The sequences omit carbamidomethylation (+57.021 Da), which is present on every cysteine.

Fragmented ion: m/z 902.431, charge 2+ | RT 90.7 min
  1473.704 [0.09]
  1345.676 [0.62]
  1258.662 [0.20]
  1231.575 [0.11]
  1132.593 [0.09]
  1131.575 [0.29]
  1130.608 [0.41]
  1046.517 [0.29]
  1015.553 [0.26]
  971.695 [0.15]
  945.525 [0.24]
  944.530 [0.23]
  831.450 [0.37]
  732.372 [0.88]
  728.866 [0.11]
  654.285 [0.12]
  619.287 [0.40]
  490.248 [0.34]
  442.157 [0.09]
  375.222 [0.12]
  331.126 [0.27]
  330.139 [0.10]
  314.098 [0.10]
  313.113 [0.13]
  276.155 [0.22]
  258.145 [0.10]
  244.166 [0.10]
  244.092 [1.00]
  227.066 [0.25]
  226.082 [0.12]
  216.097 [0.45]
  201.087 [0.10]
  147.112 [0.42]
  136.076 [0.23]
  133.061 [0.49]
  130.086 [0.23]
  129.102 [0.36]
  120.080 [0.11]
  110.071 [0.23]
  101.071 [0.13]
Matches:
1) NQ[Deamidated]SQSQDALVLEDVEK (confidence 55%)
2) N[Deamidated]QSQSQDALVLEDVEK (confidence 45%)
The site of the modification is ambiguous.
Organism: Homo sapiens | Measured neutral mass: 1802.847 Da
Annotated peaks for the first candidate:
- y1 +K, 147.112
- y2 +E, 276.155
- y3 +V, 375.222
- y4 +D, 490.248
- y5 +E, 619.287
- y6 +L, 732.372
- y7 +V, 831.450
- y8 +L, 944.530
- y9 +A, 1015.553
- y10 +D, 1130.608
- y11 +Q, 1258.662
- y12 +S, 1345.676
- b2 +NQ[Deamidated], 244.092
- b3 +S, 331.126
- y1-H2O, 129.102
- y1-NH3, 130.086
- y2-H2O, 258.145
- y13-NH3²⁺, 728.866
- b2-H2O, 226.082
- b2-NH3, 227.066
- b3-H2O, 313.113
- b3-NH3, 314.098
- b4-NH3, 442.157
- a2, 216.097
- Imm-Q, 101.071

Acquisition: The sample material stems from Homo sapiens. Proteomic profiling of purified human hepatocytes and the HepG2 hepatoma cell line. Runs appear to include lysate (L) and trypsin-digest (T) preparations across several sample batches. Sample conditions: method: Q Exactive, LC-MS/MS. The sample was digested using trypsin. The data were collected using HCD fragmentation.